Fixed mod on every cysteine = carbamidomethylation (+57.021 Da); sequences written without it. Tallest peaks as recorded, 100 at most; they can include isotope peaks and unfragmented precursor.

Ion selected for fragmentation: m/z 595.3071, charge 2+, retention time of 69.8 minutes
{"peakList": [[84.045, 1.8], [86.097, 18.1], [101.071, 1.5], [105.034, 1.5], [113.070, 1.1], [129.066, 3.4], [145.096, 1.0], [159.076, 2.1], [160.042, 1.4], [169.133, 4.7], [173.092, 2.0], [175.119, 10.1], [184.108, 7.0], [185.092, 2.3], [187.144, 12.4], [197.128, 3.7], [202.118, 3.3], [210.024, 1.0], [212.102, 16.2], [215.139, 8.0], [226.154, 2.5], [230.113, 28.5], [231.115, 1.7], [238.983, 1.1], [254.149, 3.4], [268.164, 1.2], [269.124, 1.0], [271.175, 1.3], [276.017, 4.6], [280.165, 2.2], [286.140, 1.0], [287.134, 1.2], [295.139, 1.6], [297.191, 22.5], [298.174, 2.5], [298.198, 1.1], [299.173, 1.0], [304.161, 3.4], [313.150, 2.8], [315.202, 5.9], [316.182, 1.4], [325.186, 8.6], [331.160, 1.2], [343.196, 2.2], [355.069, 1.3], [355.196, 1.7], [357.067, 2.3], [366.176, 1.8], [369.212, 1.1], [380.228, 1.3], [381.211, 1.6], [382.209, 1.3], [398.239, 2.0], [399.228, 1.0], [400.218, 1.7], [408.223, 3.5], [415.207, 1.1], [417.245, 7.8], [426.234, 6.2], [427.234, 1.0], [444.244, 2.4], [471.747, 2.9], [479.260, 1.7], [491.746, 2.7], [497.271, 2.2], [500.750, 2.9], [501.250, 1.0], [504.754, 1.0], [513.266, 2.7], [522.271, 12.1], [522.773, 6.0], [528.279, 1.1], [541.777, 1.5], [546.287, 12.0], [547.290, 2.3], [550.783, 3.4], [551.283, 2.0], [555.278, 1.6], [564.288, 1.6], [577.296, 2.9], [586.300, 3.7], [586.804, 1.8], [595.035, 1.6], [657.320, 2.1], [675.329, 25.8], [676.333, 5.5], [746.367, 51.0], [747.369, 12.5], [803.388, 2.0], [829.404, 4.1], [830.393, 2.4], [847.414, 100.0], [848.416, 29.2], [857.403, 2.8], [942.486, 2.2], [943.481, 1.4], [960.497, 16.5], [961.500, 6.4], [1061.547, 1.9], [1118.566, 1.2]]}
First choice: AGTLTAEELER
Assignment confidence: 99%
Mass error: +0.9 ppm | Share of listed intensity explained: 80% | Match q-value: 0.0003 | Source protein: 40S ribosomal protein S18, putative (Tc00.1047053506679.100, Q4E093) | Taxon: Trypanosoma cruzi | Precursor neutral mass: 1188.600 Da
Explained peaks:
* 84.045 = E-H2O immonium
* 86.097 = L/I immonium
* 101.071 = a2
* 129.066 = b2
* 145.096 = int TA-CO
* 159.076 = int GT
* 173.092 = int TA
* 175.119 = y1
* 187.144 = int TL-CO
* 197.128 = int TL-H2O
* 202.118 = a3
* 212.102 = b3-H2O
* 215.139 = int TL
* 230.113 = b3
* 231.115 = b3 13C
* 287.134 = y2-NH3
* 304.161 = y2
* 315.202 = a4
* 325.186 = b4-H2O
* 343.196 = b4
* 400.218 = y3-NH3
* 415.207 = y7-H2O^2+
* 417.245 = y3
* 426.234 = b5-H2O
* 427.234 = b5-H2O 13C
* 444.244 = b5
* 471.747 = y8-H2O^2+
* 497.271 = b6-H2O
* 522.271 = y9-H2O^2+
* 522.773 = y9-H2O^2+ 13C
* 528.279 = y4-H2O
* 546.287 = y4
* 547.290 = y4 13C
* 550.783 = y10-H2O^2+
* 551.283 = y10-H2O^2+ 13C
* 586.300 = prec-H2O^2+
* 586.804 = prec-H2O^2+ 13C
* 657.320 = y5-H2O
* 675.329 = y5
* 676.333 = y5 13C
* 746.367 = y6
* 747.369 = y6 13C
* 829.404 = y7-H2O
* 830.393 = y7-NH3
* 847.414 = y7
* 848.416 = y7 13C
* 942.486 = y8-H2O
* 943.481 = y8-H2O 13C
* 960.497 = y8
* 961.500 = y8 13C
* 1061.547 = y9
* 1118.566 = y10

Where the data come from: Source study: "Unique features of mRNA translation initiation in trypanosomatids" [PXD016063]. The study covers Leishmania tarentolae and Trypanosoma cruzi strain CL Brener. The proteins underwent trypsin digestion. Measurements were performed with Q Exactive as the instrument.